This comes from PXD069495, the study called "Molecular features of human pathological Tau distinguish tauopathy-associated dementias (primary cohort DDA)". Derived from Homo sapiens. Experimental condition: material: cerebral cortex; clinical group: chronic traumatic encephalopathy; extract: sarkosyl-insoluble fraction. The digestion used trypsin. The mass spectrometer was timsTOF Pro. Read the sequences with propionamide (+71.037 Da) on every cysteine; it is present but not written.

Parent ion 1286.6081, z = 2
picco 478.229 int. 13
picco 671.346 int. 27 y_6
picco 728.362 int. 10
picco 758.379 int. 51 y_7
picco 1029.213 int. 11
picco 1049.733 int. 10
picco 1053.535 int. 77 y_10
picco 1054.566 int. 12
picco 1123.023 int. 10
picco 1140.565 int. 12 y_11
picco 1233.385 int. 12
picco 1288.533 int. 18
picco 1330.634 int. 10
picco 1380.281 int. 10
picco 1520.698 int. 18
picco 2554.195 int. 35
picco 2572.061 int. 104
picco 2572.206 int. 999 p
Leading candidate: QAEDTISNASSQLSSPPTSPQSSPR
Probability: 0.60
Runners-up: something else [0.40]